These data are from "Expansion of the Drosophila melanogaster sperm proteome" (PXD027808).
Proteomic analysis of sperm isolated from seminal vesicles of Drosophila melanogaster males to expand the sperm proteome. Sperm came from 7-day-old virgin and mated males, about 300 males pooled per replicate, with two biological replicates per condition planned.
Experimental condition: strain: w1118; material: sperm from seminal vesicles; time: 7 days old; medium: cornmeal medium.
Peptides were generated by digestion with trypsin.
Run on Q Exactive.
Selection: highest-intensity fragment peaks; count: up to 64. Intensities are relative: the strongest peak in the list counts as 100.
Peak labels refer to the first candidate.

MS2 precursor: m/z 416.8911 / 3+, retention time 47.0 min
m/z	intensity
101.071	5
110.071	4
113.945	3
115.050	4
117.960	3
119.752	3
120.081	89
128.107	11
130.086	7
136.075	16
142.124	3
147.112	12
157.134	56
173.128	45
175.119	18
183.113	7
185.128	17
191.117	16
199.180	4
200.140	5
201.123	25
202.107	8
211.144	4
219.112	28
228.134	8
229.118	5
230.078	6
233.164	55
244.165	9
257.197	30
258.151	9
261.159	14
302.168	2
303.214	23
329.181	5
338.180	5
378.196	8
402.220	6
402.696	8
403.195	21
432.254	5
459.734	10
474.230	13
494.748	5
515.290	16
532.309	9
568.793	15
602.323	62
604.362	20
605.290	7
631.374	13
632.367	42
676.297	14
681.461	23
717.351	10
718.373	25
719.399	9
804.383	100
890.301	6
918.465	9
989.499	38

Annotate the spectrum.
y(1) +K (147.11), y(2) +R (303.21), y(4) +PD (515.29), y(4)^2 (258.15), y(5) +S (602.32), y(6) +D (717.35), y(7) +S (804.38), y(7)^2 (402.70), y(9)^2 +AI (494.75), b(2) +IF (261.16), b(5) +AIS (532.31), y(1)-NH3 (130.09), a(2) (233.16), Imm-F (120.08)

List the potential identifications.
IFAISDSPDRK
Assignment confidence: 99%
Also possible: none found

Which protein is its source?
Dynein axonemal heavy chain 7 (Dhc36C, A0A6H2EJG3), residues 1667 to 1677.

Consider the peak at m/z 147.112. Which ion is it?
Ion: y(1). m/z: 147.112. Corresponds to the last residue (K), charge 1+.

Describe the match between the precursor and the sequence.
Theoretical m/z = 416.8909, thus error = +0.4 ppm.